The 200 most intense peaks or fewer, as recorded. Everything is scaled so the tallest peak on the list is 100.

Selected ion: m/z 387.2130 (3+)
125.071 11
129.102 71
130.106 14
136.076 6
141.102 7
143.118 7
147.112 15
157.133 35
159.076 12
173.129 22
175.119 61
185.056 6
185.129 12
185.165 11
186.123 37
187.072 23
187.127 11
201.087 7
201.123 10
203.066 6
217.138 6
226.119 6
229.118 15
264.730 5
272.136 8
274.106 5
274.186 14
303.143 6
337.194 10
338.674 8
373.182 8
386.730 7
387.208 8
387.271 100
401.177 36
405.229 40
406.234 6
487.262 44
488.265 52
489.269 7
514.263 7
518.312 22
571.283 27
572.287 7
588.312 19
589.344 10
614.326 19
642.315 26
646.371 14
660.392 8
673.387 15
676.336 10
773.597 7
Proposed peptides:
1. RDELGALMVR, 0.99
Molecular formula: C48H86N16O15S
Share of listed intensity explained: 32%
Cleavages seen: 8 of 9
From protein: IclR-family transcriptional regulator (Rmet_0840, Q1LQ50)
Residues: 253-262
Observed mass: 1158.617 Da
Interpreted peaks: {"175.119": "y1", "274.186": "y2", "405.229": "y3", "518.312": "y4", "589.344": "y5", "646.371": "y6", "272.136": "b2", "401.177": "b3", "514.263": "b4", "571.283": "b5", "642.315": "b6", "373.182": "a3", "614.326": "a6", "406.234": "y3 M+1", "572.287": "b5 M+1"}

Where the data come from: This one is from Cupriavidus metallidurans CH34. The sample: medium: Tris-buffered mineral salt medium with sodium gluconate. Digestion: trypsin. Peptides were fragmented with HCD and the spectra were recorded on Orbitrap Exploris 480.